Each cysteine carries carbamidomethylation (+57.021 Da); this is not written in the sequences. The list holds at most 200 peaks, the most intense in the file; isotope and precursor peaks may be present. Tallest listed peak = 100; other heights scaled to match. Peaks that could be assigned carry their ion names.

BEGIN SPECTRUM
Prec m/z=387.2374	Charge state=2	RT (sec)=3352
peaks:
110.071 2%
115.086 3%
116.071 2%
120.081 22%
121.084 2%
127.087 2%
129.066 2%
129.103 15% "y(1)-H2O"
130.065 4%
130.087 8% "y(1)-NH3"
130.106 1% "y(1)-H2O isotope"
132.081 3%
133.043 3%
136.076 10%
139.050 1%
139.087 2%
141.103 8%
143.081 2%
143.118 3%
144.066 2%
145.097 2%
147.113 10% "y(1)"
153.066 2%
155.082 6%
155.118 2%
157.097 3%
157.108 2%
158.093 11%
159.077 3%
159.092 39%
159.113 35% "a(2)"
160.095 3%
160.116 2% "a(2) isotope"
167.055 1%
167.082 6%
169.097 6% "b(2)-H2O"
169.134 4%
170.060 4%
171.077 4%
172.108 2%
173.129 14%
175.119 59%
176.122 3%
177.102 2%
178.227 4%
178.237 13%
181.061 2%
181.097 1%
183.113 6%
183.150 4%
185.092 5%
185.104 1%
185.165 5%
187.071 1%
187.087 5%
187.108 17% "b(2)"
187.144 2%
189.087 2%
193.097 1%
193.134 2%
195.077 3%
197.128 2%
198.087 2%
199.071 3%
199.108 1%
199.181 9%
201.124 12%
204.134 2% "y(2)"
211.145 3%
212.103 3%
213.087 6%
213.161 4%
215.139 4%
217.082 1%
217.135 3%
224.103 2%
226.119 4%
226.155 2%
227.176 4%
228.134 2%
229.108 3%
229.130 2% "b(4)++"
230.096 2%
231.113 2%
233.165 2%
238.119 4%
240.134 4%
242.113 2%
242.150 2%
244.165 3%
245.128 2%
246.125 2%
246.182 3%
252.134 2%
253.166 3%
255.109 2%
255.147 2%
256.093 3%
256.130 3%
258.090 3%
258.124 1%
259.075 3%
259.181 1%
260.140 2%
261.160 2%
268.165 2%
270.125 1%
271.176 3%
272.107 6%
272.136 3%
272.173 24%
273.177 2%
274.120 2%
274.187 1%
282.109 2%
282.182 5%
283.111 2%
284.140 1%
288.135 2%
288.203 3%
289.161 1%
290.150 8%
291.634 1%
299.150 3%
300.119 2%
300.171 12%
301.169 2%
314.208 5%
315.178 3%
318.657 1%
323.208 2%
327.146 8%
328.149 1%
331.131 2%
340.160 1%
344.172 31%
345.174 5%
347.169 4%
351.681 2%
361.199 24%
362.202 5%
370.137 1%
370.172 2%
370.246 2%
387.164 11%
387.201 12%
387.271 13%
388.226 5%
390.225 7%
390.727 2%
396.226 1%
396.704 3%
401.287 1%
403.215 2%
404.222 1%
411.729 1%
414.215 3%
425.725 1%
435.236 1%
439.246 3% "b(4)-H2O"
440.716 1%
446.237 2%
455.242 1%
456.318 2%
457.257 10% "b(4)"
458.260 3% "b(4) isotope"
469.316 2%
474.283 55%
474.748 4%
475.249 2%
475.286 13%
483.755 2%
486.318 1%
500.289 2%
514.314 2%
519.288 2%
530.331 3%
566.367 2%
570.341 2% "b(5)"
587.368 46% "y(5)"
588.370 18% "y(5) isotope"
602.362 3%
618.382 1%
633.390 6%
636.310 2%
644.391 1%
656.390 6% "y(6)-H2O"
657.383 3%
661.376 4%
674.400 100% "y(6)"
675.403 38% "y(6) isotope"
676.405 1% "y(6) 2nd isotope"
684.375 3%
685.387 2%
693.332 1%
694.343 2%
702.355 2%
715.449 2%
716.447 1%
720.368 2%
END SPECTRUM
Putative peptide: VSRNLGK, probability 70%; else VSLKGNR, probability 5%
More than one sequence is compatible with the scan.
Measured neutral mass: 772.460 Da

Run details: The sample was obtained from Homo sapiens. The study examines newly synthesised proteins in human intervertebral disc tissue to compare young (scoliosis surgery) and aged degenerated discs. Nucleus pulposus and annulus fibrosus explants were cultured ex vivo with heavy arginine and lysine so that only newly made proteins carry the label. Experimental condition: material: nucleus pulposus; treatment: ex vivo explant culture with heavy arginine and lysine in hypoxia (1% oxygen); time: 7 days; medium: arginine- and lysine-free alpha-MEM with 10% dialysed FBS, Arg6 and Lys4. The digestion used trypsin. Instrument and fragmentation method: Orbitrap Fusion Lumos, HCD.